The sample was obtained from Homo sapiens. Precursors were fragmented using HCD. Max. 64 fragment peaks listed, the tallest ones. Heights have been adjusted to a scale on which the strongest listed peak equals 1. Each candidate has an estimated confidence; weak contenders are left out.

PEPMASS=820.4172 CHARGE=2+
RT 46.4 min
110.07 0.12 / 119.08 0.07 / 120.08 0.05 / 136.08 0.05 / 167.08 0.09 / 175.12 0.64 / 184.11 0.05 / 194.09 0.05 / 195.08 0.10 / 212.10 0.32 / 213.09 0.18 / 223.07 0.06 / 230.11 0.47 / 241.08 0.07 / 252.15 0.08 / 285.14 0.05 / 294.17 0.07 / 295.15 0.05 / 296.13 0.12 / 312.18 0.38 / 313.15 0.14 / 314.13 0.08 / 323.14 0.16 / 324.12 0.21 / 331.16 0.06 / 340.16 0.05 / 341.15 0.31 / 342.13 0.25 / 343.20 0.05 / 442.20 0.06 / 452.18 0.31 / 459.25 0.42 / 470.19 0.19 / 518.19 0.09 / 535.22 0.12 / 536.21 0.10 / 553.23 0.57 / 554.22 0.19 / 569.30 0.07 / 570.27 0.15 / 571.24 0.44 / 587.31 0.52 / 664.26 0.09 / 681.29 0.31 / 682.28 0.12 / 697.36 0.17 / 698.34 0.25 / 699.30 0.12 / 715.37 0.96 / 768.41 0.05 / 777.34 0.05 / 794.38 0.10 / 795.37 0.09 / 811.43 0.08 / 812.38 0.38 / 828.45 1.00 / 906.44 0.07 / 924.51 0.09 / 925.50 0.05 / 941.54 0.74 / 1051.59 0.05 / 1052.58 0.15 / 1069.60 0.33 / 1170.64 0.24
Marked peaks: {"175.12": "y1", "312.18": "y2", "459.25": "y3", "587.31": "y4", "715.37": "y5", "828.45": "y6", "941.54": "y7", "1069.60": "y8", "1170.64": "y9", "241.08": "b2", "342.13": "b3", "470.19": "b4", "571.24": "b5", "699.30": "b6", "812.38": "b7", "294.17": "y2-H2O", "569.30": "y4-H2O", "698.34": "y5-NH3", "811.43": "y6-NH3", "924.51": "y7-NH3", "1052.58": "y8-NH3", "223.07": "b2-H2O", "324.12": "b3-H2O", "452.18": "b4-H2O", "553.23": "b5-H2O", "681.29": "b6-H2O", "213.09": "a2", "314.13": "a3", "212.10": "internal TQ-H2O", "230.11": "internal TQ", "285.14": "internal FH", "313.15": "internal TQT-H2O", "331.16": "internal TQT", "343.20": "internal TQL", "110.07": "immonium H", "120.08": "immonium F"}
Assignment: [-17.0265]-QETQTQLLQQFHR (0.99)
Modifications: cyclisation to pyroglutamate on the N-terminus
Molecular formula: C71H110N22O23
Explained intensity: 79%
Bond coverage: 11 of 12
Organism: Homo sapiens
Precursor neutral mass: 1638.820 Da